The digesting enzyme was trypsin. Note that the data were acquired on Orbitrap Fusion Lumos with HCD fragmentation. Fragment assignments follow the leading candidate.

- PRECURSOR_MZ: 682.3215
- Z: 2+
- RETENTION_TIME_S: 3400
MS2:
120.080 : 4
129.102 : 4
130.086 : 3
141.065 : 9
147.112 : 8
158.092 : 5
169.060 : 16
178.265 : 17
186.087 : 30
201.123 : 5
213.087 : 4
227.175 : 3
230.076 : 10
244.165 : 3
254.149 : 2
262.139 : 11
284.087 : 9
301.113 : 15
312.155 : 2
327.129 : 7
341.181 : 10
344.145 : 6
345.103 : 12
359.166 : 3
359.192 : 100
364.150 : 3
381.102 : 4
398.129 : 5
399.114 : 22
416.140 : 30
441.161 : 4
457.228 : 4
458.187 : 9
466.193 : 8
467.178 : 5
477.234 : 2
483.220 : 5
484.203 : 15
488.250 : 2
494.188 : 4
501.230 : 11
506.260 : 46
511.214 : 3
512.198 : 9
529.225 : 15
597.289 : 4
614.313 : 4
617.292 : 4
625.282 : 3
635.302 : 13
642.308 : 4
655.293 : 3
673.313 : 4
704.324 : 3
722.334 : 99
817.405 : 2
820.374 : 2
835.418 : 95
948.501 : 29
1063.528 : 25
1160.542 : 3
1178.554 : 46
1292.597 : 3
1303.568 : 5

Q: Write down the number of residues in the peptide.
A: 12 amino acid residues.

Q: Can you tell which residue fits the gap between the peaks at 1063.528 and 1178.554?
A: Spacing 115.026 -> aspartate (D), residue mass 115.027.

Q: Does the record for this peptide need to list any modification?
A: No, there is none to report.

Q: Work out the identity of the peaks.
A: y1 = 147.11, y2 = 262.14, y3 = 359.19, y4 = 506.26, y5 = 635.30, y6 = 722.33, y7 = 835.42, y8 = 948.50, y9 = 1063.53, y10 = 1178.55, y11 = 1292.60, b2 = 186.09, b3 = 301.11, b4 = 416.14, b5 = 529.23, b6 = 642.31, y1-H2O = 129.10, y1-NH3 = 130.09, y3-H2O = 341.18, y4-H2O = 488.25, y5-H2O = 617.29, y6-H2O = 704.32, y7-H2O = 817.41, y10-H2O = 1160.54, b2-NH3 = 169.06, b3-NH3 = 284.09, b4-H2O = 398.13, b4-NH3 = 399.11, b5-H2O = 511.21, b5-NH3 = 512.20, b6-NH3 = 625.28, a2 = 158.09, a5 = 501.23, a6 = 614.31, parent-H2O²⁺ = 673.31, int LS = 201.12, int PD = 213.09, int LL = 227.18, int ND = 230.08, int DDL = 344.15, int NDD = 345.10, int SEF = 364.15, int DDLL = 457.23, int NDDL = 458.19, int LSEF = 477.23, imm. F = 120.08

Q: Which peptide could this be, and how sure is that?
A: ANDDLLSEFPDK, probability 99%

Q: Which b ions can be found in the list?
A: b2, b3, b4, b5 and b6.

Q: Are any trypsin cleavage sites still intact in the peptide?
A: No, none.

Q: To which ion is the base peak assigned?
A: The identity of the m/z 359.192 peak is y3: the last 3 residues (PDK), charge 1+.